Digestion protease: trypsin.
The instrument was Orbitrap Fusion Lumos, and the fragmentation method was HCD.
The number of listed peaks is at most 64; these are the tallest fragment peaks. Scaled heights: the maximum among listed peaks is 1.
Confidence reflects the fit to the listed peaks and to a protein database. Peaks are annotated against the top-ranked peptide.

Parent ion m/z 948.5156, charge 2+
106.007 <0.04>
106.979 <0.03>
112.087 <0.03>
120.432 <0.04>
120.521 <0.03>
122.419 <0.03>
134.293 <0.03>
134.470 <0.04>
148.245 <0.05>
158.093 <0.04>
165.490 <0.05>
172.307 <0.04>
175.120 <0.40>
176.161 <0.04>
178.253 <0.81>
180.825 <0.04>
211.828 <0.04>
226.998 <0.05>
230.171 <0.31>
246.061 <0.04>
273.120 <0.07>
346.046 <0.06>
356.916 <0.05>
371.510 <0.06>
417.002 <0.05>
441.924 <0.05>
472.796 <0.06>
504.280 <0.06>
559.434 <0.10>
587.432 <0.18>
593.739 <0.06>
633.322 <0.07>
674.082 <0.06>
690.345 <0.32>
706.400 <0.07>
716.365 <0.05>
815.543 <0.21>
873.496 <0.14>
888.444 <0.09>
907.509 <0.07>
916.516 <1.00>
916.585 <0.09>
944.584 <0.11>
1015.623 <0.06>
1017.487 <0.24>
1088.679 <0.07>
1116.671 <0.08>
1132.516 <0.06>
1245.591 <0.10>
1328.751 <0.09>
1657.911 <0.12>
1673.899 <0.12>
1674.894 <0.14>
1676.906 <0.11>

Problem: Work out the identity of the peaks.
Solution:
112.087,Imm-R-NH3
158.093,y1-NH3
175.120,y1
230.171,cleaved tag
273.120,y2-NH3
504.280,y4
559.434,a1
587.432,b1
633.322,y5
716.365,y6-CH4SO
815.543,b3
888.444,y8-CH4SO
916.516,precursor-CH4SO++
916.585,a4
944.584,b4
1015.623,b5
1017.487,y9-CH4SO
1088.679,a6
1116.671,b6
1132.516,y10-CH4SO
1328.751,b8-CH4SO
1657.911,b11-CH4SO

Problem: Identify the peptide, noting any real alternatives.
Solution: (tmt)-K(tmt)IDEATM(ox)ETLDR
Certainty: 0.99
Also possible: nothing close

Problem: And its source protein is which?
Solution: Sigma54 specific transcriptional regulator, Fis family (Dhaf_4608, B8FXK8), residues 546 to 557.

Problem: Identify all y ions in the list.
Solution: y1, y4 and y5.

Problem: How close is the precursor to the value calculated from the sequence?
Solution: Referenced to the computed m/z of 948.5111, the error is +4.8 ppm.